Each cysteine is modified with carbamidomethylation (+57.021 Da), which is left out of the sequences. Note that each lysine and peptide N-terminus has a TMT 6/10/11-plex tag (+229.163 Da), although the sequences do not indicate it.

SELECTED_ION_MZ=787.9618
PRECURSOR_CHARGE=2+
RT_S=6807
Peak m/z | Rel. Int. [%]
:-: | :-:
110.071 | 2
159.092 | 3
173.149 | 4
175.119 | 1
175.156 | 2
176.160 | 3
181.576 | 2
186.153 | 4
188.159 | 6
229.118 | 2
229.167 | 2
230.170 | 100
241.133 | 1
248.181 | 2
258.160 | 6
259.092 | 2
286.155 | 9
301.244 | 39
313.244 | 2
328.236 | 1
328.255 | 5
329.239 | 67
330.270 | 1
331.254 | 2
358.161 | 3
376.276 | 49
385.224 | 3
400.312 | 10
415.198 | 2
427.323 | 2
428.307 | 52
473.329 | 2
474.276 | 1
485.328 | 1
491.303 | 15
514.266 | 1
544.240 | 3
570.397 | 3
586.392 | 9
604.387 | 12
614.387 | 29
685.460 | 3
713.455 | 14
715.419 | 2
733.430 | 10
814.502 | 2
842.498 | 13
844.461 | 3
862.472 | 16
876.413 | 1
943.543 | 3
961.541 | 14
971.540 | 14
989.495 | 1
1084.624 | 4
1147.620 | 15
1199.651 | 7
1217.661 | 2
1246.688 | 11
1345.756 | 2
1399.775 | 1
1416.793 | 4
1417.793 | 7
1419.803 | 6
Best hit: VVWVEEIDK
ID confidence: 60%
Other possibilities: VVWVEELDK, 35%
Ion assignments (first sequence):
* 159.092 = immonium W
* 229.118 = int. VE
* 230.170 = cleaved tag
* 258.160 = int. VW-CO
* 259.092 = int. EE
* 286.155 = int. VW
* 301.244 = a(1)
* 329.239 = b(1)
* 358.161 = int. VEE
* 376.276 = y(1)
* 385.224 = int. VWV
* 400.312 = a(2)
* 415.198 = int. WVE
* 428.307 = b(2)
* 474.276 = y(2)-NH3
* 491.303 = y(2)
* 514.266 = int. VWVE
* 544.240 = int. WVEE
* 586.392 = a(3)
* 604.387 = y(3)
* 614.387 = b(3)
* 685.460 = a(4)
* 713.455 = b(4)
* 715.419 = y(4)-H2O
* 733.430 = y(4)
* 814.502 = a(5)
* 842.498 = b(5)
* 844.461 = y(5)-H2O
* 862.472 = y(5)
* 943.543 = a(6)
* 961.541 = y(6)
* 971.540 = b(6)
* 1084.624 = b(7)
* 1147.620 = y(7)
* 1199.651 = b(8)
* 1246.688 = y(8)

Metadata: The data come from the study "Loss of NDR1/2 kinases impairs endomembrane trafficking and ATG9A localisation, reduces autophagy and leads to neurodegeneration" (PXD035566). The sample derives from Mus musculus. Sample conditions: strain: C57BL/6J background; material: hippocampus; time: postnatal day 20; extract: total proteome (phospho-enrichment flow-through), high-pH reversed-phase fraction; tmt mix: 5 control and 5 Ndr1/2 double knockout hippocampi; fraction: high-pH fraction 4. Proteins were cut into peptides with trypsin. Acquired on Orbitrap Eclipse with HCD.